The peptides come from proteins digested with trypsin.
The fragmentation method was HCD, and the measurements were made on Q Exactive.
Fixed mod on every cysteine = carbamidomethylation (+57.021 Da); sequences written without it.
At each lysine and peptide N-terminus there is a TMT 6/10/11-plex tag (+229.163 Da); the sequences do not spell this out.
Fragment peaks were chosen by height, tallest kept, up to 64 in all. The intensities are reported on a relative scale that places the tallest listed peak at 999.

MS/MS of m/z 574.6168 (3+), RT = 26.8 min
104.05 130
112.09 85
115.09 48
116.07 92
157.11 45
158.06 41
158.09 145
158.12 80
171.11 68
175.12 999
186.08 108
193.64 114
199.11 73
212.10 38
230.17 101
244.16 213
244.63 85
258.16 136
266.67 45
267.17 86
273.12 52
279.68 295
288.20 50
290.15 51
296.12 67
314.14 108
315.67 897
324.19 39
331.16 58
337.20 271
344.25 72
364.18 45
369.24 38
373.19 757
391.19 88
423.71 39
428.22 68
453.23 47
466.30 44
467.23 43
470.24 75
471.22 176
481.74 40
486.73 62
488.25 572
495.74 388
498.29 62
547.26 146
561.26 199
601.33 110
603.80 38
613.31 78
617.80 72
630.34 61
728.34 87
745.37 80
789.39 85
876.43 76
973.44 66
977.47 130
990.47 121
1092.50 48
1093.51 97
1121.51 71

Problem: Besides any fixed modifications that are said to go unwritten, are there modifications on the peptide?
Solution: No modification to report.

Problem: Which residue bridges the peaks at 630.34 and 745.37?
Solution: The step is 115.03; aspartate (D) has residue mass 115.03 and matches it.

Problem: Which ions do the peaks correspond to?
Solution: y1 +R = 175.12 | y2 +D = 290.15 | y3 +T = 391.19 | y4 +P = 488.25 | y4^2 = 244.63 | y5 +L = 601.33 | y7 +GM = 789.39 | y8 +S = 876.43 | y9 +T = 977.47 | y10 +D = 1092.50 | b1^2 +R = 193.64 | b2^2 +E = 258.16 | b3 +D = 630.34 | b3^2 = 315.67 | b4 +D = 745.37 | b4^2 = 373.19 | b5^2 +T = 423.71 | b6^2 +S = 467.23 | b7 +G = 990.47 | b7^2 = 495.74 | b8 +M = 1121.51 | b8^2 = 561.26 | b9^2 +L = 617.80 | y1-18 = 157.11 | y1-17 = 158.09 | y2-17 = 273.12 | y4-18 = 470.24 | y4-17 = 471.22 | b2-17 = 498.29 | b3-17 = 613.31 | b4-17 = 728.34 | b4-18^2 = 364.18 | b7-17 = 973.44 | b7-18^2 = 486.73 | a8 = 1093.51 | int PT-28 = 171.11 | int PT = 199.11 | int PTD-18 = 296.12 | int PTD = 314.14 | immonium M = 104.05 | immonium R-17 = 112.09 | intact tag = 230.17

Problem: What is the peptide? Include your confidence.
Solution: REDDTSGMLPTDR
Confidence: high, 99%

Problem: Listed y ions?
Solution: y1, y2, y3, y4, y5, y7, y8, y9 and y10.

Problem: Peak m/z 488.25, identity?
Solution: The signal at m/z 488.25 is annotated y4: the last 4 residues (PTDR), charge 1+.

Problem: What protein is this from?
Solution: LIM domain only 7 (Lmo7, A0AAQ4VMW3), residues 1443 to 1455.